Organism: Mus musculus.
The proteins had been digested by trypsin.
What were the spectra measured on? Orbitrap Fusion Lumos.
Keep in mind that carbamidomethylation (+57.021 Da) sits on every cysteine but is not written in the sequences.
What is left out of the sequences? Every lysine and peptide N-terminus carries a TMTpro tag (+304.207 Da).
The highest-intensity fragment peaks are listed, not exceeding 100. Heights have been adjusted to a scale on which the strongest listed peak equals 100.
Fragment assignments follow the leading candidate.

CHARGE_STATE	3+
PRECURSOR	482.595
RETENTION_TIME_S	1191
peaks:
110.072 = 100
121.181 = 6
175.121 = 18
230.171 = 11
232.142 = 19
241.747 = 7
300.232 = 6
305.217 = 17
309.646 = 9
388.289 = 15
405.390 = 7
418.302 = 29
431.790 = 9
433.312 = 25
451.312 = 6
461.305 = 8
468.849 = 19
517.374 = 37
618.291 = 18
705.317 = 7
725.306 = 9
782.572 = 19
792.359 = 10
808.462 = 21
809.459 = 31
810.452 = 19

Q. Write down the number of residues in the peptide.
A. Peptide length = 11 residues.

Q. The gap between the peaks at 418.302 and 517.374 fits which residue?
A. The peaks are 99.072 apart, matching valine (V) with residue mass 99.068.

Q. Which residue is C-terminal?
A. Arginine (R).

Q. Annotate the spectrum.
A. y1 +R at 175.121; y2 +G at 232.142; y6 at 618.291; y6(2+) at 309.646; y7 +S at 705.317; y8 +S at 792.359; b1 +I at 418.302; b2 +V at 517.374; H immonium at 110.072; whole tag at 305.217

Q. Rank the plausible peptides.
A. IVHSSPSSDGR
Confidence: high
Next best: none in contention

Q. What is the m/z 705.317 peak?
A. The signal at m/z 705.317 is annotated y7: the last 7 residues (SPSSDGR), charge 1+.

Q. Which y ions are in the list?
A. y1, y2, y6, y7 and y8.

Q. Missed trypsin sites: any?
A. Missed sites: 0.